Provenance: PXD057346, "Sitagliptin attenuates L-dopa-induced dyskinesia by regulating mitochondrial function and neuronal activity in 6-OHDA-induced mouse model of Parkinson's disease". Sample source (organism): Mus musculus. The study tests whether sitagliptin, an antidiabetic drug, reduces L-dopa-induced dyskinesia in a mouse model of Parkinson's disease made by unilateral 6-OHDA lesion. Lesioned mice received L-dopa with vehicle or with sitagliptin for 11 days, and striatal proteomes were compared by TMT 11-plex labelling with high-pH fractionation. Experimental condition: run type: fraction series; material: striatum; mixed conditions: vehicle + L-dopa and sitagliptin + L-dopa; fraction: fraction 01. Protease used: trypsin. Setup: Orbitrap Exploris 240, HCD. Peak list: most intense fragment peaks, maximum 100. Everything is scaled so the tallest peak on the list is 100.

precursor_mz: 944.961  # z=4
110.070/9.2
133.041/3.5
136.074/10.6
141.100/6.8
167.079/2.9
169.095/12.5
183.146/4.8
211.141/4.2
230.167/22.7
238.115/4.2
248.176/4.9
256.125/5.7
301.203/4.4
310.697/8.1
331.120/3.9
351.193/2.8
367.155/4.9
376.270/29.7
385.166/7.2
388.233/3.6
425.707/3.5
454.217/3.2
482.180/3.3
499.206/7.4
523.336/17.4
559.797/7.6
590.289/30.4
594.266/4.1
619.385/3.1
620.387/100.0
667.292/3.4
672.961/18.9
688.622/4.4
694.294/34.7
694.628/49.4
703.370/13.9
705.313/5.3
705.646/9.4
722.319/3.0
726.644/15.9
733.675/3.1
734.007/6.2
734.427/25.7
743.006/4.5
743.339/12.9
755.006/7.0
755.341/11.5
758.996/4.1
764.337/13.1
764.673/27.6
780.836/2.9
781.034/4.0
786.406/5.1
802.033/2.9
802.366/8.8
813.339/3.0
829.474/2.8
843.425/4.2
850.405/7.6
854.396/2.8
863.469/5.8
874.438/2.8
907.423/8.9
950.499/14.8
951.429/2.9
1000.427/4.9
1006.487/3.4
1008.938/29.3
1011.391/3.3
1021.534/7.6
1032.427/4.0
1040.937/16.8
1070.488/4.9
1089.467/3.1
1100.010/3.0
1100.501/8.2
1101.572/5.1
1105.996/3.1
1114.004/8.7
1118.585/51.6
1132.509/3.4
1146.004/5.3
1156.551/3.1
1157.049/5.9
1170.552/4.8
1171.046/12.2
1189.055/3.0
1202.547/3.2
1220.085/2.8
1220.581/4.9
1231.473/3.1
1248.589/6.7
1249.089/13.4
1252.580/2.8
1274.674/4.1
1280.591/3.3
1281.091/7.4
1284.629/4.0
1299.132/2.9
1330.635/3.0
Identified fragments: y_1 = 376.27 | y_2 = 523.34 | y_3 = 620.39 | y_3(2+) = 310.70 | y_4 = 734.43 | y_5 = 863.47 | y_6 = 950.50 | y_7 = 1021.53 | y_8 = 1118.59 | y_8(2+) = 559.80 | y_10 = 1274.67 | b_1 = 301.20 | b_2 = 388.23 | b_4 = 590.29 | b_5 = 703.37 | b_6 = 850.41 | b_7 = 907.42 | b_8 = 1070.49 | b_16(2+) = 1040.94 | b_16(3+) = 694.29 | b_17(2+) = 1089.47 | b_17(3+) = 726.64 | b_18(2+) = 1146.00 | b_18(3+) = 764.34 | b_19(2+) = 1202.55 | b_19(3+) = 802.03 | b_21(2+) = 1280.59 | b_6-64 = 786.41 | b_7-64 = 843.43 | b_8-64 = 1006.49 | b_16-17(2+) = 1032.43 | internal-PA-28 = 141.10 | internal-PA = 169.10 | internal-PL-28 = 183.15 | internal-PL = 211.14 | internal-PAS-18 = 238.12 | internal-PAS = 256.13 | internal-SEN = 331.12 | internal-PASE = 385.17 | internal-PASEN = 499.21 | imm. H = 110.07 | imm. C(cam) = 133.04 | imm. Y = 136.07 | whole tag = 230.17 | b_16(3+) isotope = 694.63 | b_18(3+) isotope = 764.67 | b_21(2+) isotope = 1281.09
Match: [+229.1629]-ASSDLM[+15.9949]GYC[+57.0215]EQHARNDPLLVGVPASENPFK[+229.1629] 99%
PTMs: a TMT 6/10/11-plex tag on the N-terminus, oxidation on M6, carbamidomethylation on C9 and a TMT 6/10/11-plex tag on K30 | Molecular formula: C158[13C]8H260N42[15N]2O52S2 | Bonds covered: 21 of 29 | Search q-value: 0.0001 | Taxon: Mus musculus